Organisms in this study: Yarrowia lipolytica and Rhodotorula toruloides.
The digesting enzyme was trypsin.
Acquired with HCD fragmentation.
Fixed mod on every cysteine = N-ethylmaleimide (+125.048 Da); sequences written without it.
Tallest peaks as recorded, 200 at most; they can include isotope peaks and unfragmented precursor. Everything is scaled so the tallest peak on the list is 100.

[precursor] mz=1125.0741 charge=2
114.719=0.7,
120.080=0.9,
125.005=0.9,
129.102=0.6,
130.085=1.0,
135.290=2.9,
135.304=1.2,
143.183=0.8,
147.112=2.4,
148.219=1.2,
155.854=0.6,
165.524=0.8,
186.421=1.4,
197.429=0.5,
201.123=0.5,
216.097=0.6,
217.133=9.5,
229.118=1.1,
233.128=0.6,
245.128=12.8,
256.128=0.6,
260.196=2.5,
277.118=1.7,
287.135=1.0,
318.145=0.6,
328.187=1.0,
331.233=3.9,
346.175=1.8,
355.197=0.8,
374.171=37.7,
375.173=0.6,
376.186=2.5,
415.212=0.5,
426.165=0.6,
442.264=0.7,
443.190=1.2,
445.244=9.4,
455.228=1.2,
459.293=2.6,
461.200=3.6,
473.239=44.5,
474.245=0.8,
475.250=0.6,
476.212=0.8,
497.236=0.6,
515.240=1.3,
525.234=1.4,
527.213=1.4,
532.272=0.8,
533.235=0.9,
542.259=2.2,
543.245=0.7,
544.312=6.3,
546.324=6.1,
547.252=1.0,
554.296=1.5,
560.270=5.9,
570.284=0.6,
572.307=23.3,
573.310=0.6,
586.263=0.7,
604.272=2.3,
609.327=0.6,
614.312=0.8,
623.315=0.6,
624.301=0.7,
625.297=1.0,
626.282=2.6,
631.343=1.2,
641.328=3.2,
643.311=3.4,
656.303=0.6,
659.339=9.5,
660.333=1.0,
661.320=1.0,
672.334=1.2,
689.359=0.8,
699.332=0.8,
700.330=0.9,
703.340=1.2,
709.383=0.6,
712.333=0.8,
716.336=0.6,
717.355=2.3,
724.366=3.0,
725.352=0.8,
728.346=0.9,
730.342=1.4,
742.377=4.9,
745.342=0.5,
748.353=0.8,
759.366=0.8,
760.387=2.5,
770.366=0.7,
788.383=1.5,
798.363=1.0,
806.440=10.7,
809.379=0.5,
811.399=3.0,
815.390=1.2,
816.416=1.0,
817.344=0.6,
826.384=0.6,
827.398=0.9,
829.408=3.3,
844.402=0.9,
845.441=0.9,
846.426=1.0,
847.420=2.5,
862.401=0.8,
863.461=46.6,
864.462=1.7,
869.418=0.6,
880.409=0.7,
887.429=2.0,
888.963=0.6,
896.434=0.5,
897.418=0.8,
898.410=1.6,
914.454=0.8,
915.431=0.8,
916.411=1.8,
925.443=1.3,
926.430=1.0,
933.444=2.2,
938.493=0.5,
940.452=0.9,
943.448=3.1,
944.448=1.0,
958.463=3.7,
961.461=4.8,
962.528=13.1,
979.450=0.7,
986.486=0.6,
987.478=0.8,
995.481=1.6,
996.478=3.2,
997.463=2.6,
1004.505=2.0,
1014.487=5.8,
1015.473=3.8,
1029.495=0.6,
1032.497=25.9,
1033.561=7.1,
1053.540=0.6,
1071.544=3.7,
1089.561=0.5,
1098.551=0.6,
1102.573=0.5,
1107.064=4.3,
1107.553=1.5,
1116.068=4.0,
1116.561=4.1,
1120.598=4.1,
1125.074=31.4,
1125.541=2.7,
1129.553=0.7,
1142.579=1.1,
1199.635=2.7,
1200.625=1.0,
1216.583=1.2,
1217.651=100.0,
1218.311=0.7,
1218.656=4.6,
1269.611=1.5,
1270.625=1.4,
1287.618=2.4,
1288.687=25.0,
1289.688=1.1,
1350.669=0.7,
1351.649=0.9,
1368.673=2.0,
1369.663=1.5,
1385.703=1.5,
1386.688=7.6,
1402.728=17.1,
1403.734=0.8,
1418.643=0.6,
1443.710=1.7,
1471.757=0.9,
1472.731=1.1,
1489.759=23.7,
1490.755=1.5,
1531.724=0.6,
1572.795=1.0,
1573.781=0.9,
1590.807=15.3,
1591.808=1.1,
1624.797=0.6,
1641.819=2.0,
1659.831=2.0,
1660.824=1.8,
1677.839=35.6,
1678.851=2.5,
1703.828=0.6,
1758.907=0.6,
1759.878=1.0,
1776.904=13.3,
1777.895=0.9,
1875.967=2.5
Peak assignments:
147.112 → y1 +K
260.196 → y2 +I
331.233 → y3 +A
459.293 → y4 +Q
546.324 → y5 +S
709.383 → y6 +Y
806.440 → y7 +P
863.461 → y8 +G
962.528 → y9 +V
1033.561 → y10 +A
1120.598 → y11 +S
1217.651 → y12 +P
609.327 → y12++
1288.687 → y13 +A
1402.728 → y14 +N
1489.759 → y15 +S
1590.807 → y16 +T
1677.839 → y17 +S
1776.904 → y18 +V
888.963 → y18++
1875.967 → y19 +V
938.493 → y19++
245.128 → b2 +PF
374.171 → b3 +E
473.239 → b4 +V
572.307 → b5 +V
659.339 → b6 +S
760.387 → b7 +T
847.420 → b8 +S
961.461 → b9 +N
1032.497 → b10 +A
1129.553 → b11 +P
1216.583 → b12 +S
1287.618 → b13 +A
1386.688 → b14 +V
1443.710 → b15 +G
1703.828 → b17 +PY
129.102 → y1-H2O
130.085 → y1-NH3
442.264 → y4-NH3
846.426 → y8-NH3
1199.635 → y12-H2O
1385.703 → y14-NH3
1471.757 → y15-H2O
1472.731 → y15-NH3
1572.795 → y16-H2O
1659.831 → y17-H2O
1758.907 → y18-H2O
1759.878 → y18-NH3
455.228 → b4-H2O
554.296 → b5-H2O
641.328 → b6-H2O
742.377 → b7-H2O
829.408 → b8-H2O
943.448 → b9-H2O
1014.487 → b10-H2O
1015.473 → b10-NH3
1269.611 → b13-H2O
1368.673 → b14-H2O
217.133 → a2
346.175 → a3
445.244 → a4
544.312 → a5
631.343 → a6
1004.505 → a10
1116.068 → precursor-H2O++
1125.074 → precursor++
201.123 → EV-CO internal
216.097 → SQ internal
229.118 → EV internal
256.128 → APS internal
277.118 → FE internal
287.135 → SQA internal
318.145 → GPY internal
328.187 → EVV internal
355.197 → PSAV internal
376.186 → FEV internal
476.212 → PYSQ internal
547.252 → PYSQA internal
660.333 → PYSQAI internal
120.080 → imm(F)
375.173 → b3 iso1
474.245 → b4 iso1
573.310 → b5 iso1
864.462 → y8 iso1
944.448 → b9-H2O iso1
1116.561 → precursor-H2O++ iso1
1218.656 → y12 iso1
1270.625 → b13-H2O iso1
1289.688 → y13 iso1
1403.734 → y14 iso1
1490.755 → y15 iso1
1591.808 → y16 iso1
1660.824 → y17-H2O iso1
1678.851 → y17 iso1
1777.895 → y18 iso1
Top candidate: PFEVVSTSNAPSAVGPYSQAIK (99%)
Formula: C101H157N25O33
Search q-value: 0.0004
Observed mass: 2248.134 Da